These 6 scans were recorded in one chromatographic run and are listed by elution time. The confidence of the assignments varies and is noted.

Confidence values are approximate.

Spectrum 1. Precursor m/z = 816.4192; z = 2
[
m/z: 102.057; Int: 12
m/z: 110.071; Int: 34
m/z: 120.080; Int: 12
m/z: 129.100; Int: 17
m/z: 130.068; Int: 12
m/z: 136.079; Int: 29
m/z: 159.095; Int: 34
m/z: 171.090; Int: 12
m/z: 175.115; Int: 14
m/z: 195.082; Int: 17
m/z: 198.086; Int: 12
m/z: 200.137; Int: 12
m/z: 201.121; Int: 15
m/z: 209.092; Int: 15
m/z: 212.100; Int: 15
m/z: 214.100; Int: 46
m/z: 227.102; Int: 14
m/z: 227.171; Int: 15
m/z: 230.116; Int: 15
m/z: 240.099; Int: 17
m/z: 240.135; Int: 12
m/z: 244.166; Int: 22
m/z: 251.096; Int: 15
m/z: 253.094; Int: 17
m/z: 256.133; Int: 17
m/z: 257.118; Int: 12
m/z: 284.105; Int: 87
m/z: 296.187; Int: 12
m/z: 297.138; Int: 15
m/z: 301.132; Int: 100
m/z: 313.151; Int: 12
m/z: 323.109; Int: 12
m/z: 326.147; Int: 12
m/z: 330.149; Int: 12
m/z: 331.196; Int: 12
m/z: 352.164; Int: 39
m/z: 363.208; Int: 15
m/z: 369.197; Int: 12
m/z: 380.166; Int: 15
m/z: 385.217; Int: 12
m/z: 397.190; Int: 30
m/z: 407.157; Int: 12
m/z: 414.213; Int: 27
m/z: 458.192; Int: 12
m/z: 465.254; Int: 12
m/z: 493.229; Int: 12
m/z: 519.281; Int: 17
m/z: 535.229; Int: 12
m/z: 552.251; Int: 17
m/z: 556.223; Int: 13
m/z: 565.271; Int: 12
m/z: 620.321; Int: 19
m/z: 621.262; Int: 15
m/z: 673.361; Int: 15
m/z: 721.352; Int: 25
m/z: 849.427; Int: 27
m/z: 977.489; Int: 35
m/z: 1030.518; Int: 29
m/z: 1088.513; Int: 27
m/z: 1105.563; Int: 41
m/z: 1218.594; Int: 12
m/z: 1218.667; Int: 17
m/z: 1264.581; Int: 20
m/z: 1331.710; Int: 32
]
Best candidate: WNLLQQQTTSTSPK
Reliability: secure, 99%
Marked peaks: imm. W = 159.095 | y2 = 244.166 | b2-NH3 = 284.105 | b2 = 301.132 | y3 = 331.196 | b3-NH3 = 397.190 | b3 = 414.213 | y5 = 519.281 | y6 = 620.321 | y8 = 849.427 | y9 = 977.489 | y10-NH3 = 1088.513 | y10 = 1105.563 | y12 = 1331.710

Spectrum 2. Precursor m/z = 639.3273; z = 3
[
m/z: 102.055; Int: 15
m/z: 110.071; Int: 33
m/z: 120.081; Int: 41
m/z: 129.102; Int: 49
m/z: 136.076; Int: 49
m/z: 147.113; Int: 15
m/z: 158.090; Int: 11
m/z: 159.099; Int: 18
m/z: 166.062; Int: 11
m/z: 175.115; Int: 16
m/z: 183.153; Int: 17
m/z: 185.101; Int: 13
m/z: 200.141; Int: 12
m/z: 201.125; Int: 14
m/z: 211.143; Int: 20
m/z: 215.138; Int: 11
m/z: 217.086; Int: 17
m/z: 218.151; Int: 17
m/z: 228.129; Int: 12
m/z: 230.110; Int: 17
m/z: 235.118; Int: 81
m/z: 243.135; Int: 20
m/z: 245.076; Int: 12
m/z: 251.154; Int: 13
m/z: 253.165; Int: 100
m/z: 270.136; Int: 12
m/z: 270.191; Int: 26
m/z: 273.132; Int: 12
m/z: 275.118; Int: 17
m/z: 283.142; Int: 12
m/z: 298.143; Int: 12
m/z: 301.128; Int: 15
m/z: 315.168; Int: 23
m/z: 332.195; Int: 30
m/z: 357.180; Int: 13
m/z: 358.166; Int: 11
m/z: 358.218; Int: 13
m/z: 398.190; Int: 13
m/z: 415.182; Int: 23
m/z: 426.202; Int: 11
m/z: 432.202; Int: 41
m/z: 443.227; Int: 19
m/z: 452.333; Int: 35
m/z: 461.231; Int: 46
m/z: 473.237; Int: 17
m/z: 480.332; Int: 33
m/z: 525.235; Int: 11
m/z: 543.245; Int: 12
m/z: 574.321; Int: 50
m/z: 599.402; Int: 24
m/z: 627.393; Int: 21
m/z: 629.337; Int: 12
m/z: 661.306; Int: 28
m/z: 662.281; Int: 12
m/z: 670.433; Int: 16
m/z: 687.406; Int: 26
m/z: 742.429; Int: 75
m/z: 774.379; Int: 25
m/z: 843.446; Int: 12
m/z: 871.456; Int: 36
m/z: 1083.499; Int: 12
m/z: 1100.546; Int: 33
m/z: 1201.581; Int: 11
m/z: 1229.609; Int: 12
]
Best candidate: IRPIFDENDELIENAK
Reliability: secure, 99%
Marked peaks: imm. E = 102.055 | imm. F = 120.081 | y1-H2O = 129.102 | y1 = 147.113 | y3-NH3++ = 158.090 | y2-H2O = 200.141 | y2-NH3 = 201.125 | internal PI = 211.143 | internal EL-CO = 215.138 | y2 = 218.151 | internal EL = 243.135 | internal DE = 245.076 | b2-NH3 = 253.165 | b2 = 270.191 | y3-NH3 = 315.168 | y3 = 332.195 | internal IEN = 357.180 | y4-H2O = 443.227 | a4 = 452.333 | y4 = 461.231 | b4 = 480.332 | y5 = 574.321 | a5 = 599.402 | b5 = 627.393 | y6 = 687.406 | b6 = 742.429 | b7 = 871.456 | b9-NH3 = 1083.499 | b9 = 1100.546

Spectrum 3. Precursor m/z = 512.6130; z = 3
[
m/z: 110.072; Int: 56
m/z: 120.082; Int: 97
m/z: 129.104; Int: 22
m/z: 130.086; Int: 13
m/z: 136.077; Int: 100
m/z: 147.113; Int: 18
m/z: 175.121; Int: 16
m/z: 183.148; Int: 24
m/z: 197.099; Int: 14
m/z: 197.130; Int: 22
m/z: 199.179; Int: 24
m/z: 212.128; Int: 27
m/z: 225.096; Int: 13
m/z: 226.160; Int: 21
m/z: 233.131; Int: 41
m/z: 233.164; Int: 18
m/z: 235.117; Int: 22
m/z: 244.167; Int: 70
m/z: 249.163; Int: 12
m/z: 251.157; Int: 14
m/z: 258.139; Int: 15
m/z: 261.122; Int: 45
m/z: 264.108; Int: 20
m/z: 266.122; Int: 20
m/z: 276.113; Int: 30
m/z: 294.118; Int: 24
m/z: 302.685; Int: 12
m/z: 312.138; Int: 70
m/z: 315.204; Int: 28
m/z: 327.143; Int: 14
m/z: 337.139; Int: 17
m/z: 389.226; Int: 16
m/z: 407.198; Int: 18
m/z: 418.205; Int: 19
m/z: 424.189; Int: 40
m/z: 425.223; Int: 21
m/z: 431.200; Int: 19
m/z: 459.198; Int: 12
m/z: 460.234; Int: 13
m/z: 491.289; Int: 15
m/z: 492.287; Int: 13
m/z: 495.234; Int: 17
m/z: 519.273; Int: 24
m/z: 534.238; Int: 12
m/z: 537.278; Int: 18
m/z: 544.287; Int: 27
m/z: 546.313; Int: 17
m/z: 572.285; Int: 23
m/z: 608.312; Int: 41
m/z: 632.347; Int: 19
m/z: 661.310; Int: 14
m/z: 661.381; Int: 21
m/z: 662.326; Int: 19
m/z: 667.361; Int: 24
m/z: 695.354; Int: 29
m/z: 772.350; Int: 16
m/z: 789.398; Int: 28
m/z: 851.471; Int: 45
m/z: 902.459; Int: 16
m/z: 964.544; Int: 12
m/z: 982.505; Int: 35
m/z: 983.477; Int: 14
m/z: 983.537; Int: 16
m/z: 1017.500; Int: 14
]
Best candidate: LFSSHLPYYLAPK
Reliability: probable, 90%
Marked peaks: imm. H = 110.072 | imm. F = 120.082 | y1-H2O = 129.104 | y1-NH3 = 130.086 | imm. Y = 136.077 | y1 = 147.113 | a2 = 233.164 | y2 = 244.167 | y3 = 315.204 | internal PYY = 424.189 | internal FSSH = 459.198 | a5 = 544.287 | b5 = 572.285 | internal PYYLA = 608.312 | b6-H2O = 667.361 | y7 = 851.471 | y8 = 964.544

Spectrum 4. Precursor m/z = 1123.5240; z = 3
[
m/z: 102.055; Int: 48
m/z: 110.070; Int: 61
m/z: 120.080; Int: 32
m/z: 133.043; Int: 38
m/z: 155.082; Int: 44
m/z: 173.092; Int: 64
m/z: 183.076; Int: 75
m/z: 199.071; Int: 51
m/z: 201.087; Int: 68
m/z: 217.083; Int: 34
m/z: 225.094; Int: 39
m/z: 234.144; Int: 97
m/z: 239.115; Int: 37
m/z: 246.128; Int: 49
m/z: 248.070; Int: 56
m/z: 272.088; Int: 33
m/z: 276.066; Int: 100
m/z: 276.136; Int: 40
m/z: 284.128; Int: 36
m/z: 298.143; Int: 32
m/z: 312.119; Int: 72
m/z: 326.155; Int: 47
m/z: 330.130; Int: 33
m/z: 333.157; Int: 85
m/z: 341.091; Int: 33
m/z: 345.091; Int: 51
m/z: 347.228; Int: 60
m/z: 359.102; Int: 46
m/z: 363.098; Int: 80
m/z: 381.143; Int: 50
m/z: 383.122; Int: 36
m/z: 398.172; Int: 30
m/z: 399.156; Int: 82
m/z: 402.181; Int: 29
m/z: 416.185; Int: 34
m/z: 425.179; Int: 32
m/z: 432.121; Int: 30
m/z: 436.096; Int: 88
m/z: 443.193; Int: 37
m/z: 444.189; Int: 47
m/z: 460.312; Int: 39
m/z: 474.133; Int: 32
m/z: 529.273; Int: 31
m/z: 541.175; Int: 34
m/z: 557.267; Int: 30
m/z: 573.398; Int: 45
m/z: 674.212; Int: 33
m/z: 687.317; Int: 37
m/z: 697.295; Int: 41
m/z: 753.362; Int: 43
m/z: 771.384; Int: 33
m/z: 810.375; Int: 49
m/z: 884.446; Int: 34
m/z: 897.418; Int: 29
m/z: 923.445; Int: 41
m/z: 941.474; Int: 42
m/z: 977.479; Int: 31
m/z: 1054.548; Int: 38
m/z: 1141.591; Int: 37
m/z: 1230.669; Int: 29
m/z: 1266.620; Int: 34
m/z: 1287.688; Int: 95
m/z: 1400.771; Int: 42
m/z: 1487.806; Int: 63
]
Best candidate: no confident match

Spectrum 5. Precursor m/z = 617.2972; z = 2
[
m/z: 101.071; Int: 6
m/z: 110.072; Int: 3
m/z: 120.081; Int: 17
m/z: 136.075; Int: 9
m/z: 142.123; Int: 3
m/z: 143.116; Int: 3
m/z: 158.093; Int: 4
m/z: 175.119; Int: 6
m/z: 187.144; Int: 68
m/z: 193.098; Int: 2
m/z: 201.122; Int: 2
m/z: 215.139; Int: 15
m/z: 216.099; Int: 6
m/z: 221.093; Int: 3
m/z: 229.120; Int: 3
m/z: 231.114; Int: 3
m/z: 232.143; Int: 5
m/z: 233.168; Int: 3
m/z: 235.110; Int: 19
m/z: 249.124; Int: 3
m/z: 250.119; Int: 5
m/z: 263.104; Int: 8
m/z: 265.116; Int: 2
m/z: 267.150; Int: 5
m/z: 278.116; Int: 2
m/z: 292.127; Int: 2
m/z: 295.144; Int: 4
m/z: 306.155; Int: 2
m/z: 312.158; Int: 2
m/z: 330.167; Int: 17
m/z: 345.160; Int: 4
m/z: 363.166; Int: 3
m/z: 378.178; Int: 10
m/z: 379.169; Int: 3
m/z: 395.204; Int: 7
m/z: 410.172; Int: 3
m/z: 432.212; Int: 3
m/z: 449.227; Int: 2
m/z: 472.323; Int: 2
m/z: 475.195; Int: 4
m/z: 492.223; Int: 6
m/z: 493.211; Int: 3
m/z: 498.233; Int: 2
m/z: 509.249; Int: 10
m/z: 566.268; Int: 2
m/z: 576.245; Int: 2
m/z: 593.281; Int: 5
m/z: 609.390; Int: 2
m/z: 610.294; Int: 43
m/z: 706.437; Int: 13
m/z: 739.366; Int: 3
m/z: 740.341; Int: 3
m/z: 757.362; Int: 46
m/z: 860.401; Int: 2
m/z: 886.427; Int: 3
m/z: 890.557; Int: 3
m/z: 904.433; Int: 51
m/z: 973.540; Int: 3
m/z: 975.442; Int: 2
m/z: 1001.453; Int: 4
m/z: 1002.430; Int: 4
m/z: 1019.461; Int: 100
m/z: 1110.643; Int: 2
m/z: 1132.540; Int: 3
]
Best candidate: TLDFFTNYGR
Reliability: secure, 99%
Marked peaks: imm. F = 120.081 | imm. Y = 136.075 | y1-NH3 = 158.093 | y1 = 175.119 | a2 = 187.144 | internal YG-CO = 193.098 | internal LD-CO = 201.122 | b2 = 215.139 | internal TN = 216.099 | internal YG = 221.093 | internal LD = 229.120 | internal FT-H2O = 231.114 | y2 = 232.143 | internal DF-CO = 235.110 | internal FT = 249.124 | internal NY-CO = 250.119 | internal DF = 263.104 | internal FF-CO = 267.150 | internal NY = 278.116 | internal FF = 295.144 | b3-H2O = 312.158 | b3 = 330.167 | internal FTN = 363.166 | y3-NH3 = 378.178 | y3 = 395.204 | internal DFF = 410.172 | y4-NH3 = 492.223 | y4 = 509.249 | y5 = 610.294 | y6-NH3 = 740.341 | y6 = 757.362 | y7-H2O = 886.427 | y7 = 904.433 | y8-H2O = 1001.453 | y8-NH3 = 1002.430 | y8 = 1019.461 | y9 = 1132.540

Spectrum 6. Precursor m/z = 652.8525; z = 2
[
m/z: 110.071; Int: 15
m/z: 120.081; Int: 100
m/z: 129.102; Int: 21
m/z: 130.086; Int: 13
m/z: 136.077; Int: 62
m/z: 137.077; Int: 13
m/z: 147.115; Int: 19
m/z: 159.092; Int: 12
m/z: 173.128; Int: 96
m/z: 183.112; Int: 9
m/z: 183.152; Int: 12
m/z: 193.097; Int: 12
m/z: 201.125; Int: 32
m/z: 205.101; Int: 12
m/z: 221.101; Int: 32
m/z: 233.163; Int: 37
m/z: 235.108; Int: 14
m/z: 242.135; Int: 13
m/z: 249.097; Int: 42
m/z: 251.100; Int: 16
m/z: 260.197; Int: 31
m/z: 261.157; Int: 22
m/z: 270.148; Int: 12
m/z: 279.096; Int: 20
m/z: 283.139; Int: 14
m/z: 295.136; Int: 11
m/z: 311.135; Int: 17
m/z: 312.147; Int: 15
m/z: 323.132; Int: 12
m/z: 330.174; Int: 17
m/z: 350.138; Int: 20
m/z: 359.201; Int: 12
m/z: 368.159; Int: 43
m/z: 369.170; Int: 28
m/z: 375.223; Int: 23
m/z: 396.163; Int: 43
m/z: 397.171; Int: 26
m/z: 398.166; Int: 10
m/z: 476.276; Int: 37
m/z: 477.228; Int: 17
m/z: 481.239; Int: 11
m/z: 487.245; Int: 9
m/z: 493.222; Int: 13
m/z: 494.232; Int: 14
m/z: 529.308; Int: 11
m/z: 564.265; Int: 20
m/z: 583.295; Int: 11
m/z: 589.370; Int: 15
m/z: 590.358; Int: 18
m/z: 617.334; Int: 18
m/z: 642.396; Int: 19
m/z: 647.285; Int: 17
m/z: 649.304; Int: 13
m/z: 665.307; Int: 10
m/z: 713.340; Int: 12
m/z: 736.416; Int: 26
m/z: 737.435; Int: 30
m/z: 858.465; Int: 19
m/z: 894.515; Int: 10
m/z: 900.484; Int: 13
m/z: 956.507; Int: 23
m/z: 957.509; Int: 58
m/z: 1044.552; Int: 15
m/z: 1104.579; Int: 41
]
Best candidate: SLFGYFLTDLK picked at isotope +1
Reliability: probable, 90%
Marked peaks: imm. F = 120.081 | y1-H2O = 129.102 | y1-NH3 = 130.086 | imm. Y = 136.077 | y1 = 147.115 | a2 = 173.128 | b2-H2O = 183.112 | b2 = 201.125 | y2 = 260.197 | internal FGY = 368.159 | y3 = 375.223 | y4 = 476.276 | y6 = 736.416 | y8 = 956.507 | y8 isotope = 957.509

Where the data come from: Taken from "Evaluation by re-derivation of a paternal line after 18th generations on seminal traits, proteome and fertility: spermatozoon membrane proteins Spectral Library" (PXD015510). The sample derives from Oryctolagus cuniculus cuniculus. The study asks whether 18 generations of selection for daily growth in a paternal rabbit line changed seminal traits, seminal plasma and sperm proteome, and fertility, comparing two groups re-derived from vitrified embryos. This dataset is the spectral library for spermatozoon membrane proteins, built from a pool of all membrane samples. Enzyme: trypsin. Instrument: TripleTOF 5600.